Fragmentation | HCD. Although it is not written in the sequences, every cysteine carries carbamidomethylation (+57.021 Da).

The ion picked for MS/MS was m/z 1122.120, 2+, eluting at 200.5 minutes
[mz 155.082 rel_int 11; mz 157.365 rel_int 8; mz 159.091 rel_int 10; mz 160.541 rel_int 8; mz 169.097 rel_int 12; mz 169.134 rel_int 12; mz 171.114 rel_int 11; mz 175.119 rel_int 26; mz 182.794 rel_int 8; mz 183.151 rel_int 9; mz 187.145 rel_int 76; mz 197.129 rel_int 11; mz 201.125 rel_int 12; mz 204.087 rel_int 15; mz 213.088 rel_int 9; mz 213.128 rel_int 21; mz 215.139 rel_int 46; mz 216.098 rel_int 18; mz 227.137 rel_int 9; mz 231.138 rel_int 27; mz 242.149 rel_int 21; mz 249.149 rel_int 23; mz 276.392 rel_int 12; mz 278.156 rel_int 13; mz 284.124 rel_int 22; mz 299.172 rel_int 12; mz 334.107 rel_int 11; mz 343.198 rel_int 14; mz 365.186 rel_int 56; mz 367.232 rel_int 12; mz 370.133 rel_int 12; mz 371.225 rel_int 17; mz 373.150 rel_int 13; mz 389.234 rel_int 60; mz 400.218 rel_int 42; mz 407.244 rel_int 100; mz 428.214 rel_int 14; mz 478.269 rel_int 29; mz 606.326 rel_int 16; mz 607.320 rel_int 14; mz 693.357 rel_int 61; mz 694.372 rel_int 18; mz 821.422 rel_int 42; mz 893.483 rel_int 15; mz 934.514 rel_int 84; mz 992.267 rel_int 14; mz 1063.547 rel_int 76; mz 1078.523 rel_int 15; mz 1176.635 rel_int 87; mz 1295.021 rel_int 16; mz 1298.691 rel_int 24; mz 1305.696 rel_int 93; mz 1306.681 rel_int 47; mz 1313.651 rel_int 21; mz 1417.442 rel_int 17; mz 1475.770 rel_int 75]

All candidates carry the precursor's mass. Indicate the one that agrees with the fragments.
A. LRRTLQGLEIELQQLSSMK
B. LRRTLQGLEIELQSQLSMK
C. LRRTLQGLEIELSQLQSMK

LRRTLQGLEIELQSQLSMK, labeled B. Matches among the b and y ions: 9 for A, 11 for B and 9 for C.

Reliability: probable
Labelled peaks: 1305.70: y11, 1176.64: y10, 934.51: y8, 1063.55: y9, 1475.77: y13, 693.36: y6, 365.19: y3, 400.22: int. TLQG, 821.42: y7, 478.27: y4, 606.33: y5, 343.20: int. TLQ, 428.21: int. QGLE, 278.16: y2, 299.17: int. LQG